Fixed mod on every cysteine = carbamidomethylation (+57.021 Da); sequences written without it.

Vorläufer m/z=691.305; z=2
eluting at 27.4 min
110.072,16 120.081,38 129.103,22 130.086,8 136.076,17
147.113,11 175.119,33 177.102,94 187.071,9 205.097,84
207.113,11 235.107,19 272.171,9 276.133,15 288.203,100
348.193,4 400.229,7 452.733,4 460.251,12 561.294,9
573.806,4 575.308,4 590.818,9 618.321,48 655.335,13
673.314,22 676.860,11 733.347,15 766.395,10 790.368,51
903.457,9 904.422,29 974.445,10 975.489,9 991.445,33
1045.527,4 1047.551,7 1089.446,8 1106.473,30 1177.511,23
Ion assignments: y1 (175.119), y2 (288.203), y4 (460.251), y5 (561.294), y6 (618.321), y7 (733.347), y8 (790.368), y10 (991.445), y11 (1106.473), y12 (1177.511), b2 (205.097), b3 (276.133), y11-NH3 (1089.446), a2 (177.102), internal AD (187.071), imm. F (120.081)
Potential peptides:
  GFADSNGDGTGDIR: confident, 99%
Molecular formula: C55H84N18O24
Monoisotopic mass: 1380.5906 Da
Intensity explained: 69%
Cleavages seen: 10 of 13
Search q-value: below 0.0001
Observed mass: 1380.595 Da
Stretches of unproven order: G1-F2, S5-N6, G11-D12

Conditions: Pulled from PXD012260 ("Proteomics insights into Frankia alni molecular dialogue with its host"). The sample originates from Frankia alni ACN14a. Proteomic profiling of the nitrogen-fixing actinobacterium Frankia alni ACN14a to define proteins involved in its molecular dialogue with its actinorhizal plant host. Experimental condition: strain: ACN14a. enzyme=trypsin. The instrument used was Q Exactive.